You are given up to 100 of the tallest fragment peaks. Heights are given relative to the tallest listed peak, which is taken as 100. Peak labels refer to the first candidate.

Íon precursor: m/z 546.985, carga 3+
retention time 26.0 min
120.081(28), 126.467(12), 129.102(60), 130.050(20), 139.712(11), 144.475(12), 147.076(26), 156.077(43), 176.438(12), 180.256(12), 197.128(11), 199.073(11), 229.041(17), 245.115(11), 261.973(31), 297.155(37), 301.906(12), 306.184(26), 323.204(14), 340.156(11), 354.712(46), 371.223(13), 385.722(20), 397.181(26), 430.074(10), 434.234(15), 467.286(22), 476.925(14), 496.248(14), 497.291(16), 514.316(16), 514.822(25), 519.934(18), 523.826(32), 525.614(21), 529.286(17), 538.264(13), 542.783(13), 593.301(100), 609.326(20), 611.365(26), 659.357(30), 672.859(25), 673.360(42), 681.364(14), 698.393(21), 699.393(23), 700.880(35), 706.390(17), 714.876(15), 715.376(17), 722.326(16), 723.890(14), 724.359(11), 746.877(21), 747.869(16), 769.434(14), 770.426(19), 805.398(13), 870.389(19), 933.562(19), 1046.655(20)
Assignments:
mz,ion
156.077,y1
297.155,y6++
306.184,b5++
340.156,y3
354.712,b6++
397.181,y4
467.286,b8++
496.248,y5
497.291,b4-NH3
514.316,b4
514.822,b9-H2O++
523.826,b9++
593.301,y6
611.365,b5
706.390,y7
933.562,b8
1046.655,b9
Plausible peptides:
* KRTQPPPKLPVGPSH | almost certain, 99%
Mods: none | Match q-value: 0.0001 | Precursor neutral mass: 1637.933 Da | Stretches of unproven order: K1-Q4, P7-K8, P13-S14

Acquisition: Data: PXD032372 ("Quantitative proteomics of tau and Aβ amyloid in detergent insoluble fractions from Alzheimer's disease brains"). The specimen is from Homo sapiens. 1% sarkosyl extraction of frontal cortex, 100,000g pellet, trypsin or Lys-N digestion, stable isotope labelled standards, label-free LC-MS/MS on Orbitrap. The sample: material: frontal cortex; clinical group: Alzheimer's disease. Protein digestion was performed with Lys-N. Instrument: Orbitrap Eclipse; fragmentation: HCD.